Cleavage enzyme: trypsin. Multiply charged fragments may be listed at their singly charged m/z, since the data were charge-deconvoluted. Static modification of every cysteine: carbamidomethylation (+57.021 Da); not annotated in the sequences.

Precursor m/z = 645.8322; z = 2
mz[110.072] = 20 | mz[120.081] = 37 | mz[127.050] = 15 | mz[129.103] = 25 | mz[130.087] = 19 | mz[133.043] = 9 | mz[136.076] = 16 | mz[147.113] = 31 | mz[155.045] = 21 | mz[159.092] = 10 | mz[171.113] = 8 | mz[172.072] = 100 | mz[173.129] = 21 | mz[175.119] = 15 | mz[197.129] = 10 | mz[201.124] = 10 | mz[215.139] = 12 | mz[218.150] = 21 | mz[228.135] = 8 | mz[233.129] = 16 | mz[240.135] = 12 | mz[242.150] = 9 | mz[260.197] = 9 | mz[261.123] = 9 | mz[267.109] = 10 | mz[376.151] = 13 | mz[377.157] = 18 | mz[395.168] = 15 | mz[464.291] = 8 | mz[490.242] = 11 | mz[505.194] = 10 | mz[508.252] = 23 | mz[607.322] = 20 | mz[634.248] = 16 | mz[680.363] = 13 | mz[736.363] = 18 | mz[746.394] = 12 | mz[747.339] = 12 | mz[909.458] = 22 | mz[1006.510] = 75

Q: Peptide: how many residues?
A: 11 residues.

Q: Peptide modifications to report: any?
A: No, nothing to report.

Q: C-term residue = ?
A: The residue is lysine (K).

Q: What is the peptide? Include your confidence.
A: GNLPYDEELLK (99%)

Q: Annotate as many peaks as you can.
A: y1 +K 147.113, y2 +L 260.197, y6 746.394, y7 +Y 909.458, y8 +P 1006.510, b2 +GN 172.072, y1-H2O 129.103, y1-NH3 130.087, b2-NH3 155.045, NL internal 228.135, PY-CO internal 233.129, PY internal 261.123, PYD internal 376.151, PYDE internal 505.194, immonium Y 136.076

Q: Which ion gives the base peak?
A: m/z 172.072, ion b2, the first 2 residues (GN), charge 1+.

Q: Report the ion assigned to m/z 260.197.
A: m/z 260.197 = y2; the last 2 residues (LK), charge 1+.

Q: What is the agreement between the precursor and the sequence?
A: The calculated m/z comes out at 645.8324, for an error of -0.4 ppm.

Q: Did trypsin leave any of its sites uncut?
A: The peptide contains none.